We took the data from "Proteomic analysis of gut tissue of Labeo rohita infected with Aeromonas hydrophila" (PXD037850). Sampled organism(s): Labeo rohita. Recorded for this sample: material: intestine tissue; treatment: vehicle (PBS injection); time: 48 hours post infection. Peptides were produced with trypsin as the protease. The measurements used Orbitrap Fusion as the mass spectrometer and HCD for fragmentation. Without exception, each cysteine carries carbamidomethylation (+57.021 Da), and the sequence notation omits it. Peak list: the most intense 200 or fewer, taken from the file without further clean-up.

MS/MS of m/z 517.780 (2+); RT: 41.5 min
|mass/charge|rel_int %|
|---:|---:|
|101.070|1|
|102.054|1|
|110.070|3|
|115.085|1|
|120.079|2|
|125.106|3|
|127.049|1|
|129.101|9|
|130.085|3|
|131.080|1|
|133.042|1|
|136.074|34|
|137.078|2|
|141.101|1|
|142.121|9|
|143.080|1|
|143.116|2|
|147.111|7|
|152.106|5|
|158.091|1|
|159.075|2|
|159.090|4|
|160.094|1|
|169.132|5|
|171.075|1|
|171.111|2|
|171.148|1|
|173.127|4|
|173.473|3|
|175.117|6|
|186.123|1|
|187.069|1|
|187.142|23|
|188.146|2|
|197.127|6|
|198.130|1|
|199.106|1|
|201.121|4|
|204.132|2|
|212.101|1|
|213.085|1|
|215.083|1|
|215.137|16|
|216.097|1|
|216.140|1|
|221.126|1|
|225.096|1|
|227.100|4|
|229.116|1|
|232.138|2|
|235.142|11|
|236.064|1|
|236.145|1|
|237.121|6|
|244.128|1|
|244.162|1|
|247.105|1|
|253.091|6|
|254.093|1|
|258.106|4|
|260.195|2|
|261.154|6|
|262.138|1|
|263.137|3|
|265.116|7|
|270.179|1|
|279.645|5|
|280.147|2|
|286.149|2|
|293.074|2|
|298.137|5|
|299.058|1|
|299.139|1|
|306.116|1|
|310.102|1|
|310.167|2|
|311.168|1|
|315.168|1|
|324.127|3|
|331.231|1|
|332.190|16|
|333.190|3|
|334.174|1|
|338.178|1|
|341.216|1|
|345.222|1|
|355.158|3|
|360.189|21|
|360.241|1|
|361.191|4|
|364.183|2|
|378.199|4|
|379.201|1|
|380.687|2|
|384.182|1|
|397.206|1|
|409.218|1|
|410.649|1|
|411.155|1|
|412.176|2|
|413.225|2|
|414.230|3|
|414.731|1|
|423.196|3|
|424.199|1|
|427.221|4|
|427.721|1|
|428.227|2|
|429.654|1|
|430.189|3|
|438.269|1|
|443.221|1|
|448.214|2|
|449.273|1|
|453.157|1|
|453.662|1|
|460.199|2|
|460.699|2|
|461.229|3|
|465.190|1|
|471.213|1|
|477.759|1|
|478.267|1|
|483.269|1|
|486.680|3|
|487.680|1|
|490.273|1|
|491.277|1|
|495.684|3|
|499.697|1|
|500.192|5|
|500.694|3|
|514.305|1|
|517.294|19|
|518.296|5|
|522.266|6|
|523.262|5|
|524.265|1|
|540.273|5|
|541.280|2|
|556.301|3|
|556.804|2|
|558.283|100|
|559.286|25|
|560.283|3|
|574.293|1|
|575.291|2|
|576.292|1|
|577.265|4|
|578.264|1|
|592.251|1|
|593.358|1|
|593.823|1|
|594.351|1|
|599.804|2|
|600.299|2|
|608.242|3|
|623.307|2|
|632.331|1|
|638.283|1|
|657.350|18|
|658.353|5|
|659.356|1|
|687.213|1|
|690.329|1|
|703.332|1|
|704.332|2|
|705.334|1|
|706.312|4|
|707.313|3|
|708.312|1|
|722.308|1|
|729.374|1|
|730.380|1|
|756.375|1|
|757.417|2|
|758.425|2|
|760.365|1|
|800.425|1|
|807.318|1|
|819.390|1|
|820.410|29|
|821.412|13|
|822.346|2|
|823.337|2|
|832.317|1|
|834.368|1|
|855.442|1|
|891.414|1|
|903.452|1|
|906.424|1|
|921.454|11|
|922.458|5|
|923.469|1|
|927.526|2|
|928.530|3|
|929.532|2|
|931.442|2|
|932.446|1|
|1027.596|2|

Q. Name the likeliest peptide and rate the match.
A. LTYVPEAGGK
How sure: confident, 99%
Next best: none in contention

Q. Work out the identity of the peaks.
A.
immonium E: 102.05
y1-H2O: 129.10
y1-NH3: 130.09
immonium Y: 136.07
immonium Y isotope: 137.08
y1: 147.11
y2-H2O: 186.12
a2: 187.14
a2 isotope: 188.15
b2-H2O: 197.13
b2-H2O isotope: 198.13
int(PE-CO): 199.11
y2: 204.13
b2: 215.14
b2 isotope: 216.14
int(PE): 227.10
int(YV-CO): 235.14
int(YV-CO) isotope: 236.15
int(TY-CO): 237.12
y3-NH3: 244.13
int(TY-H2O): 247.11
int(EAG): 258.11
y3: 261.15
int(YV): 263.14
int(TY): 265.12
y6++: 279.65
y6++ isotope: 280.15
int(PEA): 298.14
int(PEA) isotope: 299.14
y4: 332.19
y4 isotope: 333.19
int(PEAG): 355.16
b3-H2O: 360.19
b3-H2O isotope: 361.19
int(TYV): 364.18
b3: 378.20
b3 isotope: 379.20
int(VPEA): 397.21
int(PEAGG): 412.18
y5-H2O: 443.22
y5: 461.23
y6-H2O: 540.27
y6-H2O isotope: 541.28
y6: 558.28
y6 isotope: 559.29
y7: 657.35
y7 isotope: 658.35
y7 2nd isotope: 659.36
y8: 820.41
y8 isotope: 821.41
y9-H2O: 903.45
y9: 921.45
y9 isotope: 922.46
y9 2nd isotope: 923.47

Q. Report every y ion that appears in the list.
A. y1, y2, y3, y4, y5, y6, y7, y8 and y9.

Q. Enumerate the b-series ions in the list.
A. b2 and b3.

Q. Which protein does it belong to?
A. Collagen alpha-1(XII) chain (ROHU_016329, A0A498NK49), residues 2096 to 2105 (other genes whose proteins hold it: 1).